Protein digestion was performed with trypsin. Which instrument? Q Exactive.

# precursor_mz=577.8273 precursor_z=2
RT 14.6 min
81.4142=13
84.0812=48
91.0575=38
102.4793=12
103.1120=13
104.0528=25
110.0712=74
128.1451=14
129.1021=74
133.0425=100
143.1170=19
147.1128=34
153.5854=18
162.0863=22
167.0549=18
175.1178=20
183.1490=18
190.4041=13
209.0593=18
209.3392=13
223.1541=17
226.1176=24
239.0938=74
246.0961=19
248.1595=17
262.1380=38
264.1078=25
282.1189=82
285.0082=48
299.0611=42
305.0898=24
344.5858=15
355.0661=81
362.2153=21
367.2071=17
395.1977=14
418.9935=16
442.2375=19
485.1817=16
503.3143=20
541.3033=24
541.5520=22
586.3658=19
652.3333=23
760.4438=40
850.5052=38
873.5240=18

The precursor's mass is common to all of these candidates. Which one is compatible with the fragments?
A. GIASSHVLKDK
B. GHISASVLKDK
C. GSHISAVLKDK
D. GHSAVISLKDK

Final answer: C, GSHISAVLKDK. Matched ions (b and y): 4 for A, 6 for B, 8 for C and 6 for D.

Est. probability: 0.99
Peak labels: 84.0812 immonium K-17, 110.0712 immonium H, 129.1021 y1-18, 147.1128 y1, 262.1380 y2, 264.1078 b3-18, 282.1189 b3, 367.2071 a4, 395.1977 b4, 503.3143 y4, 652.3333 b7, 760.4438 y7, 873.5240 y8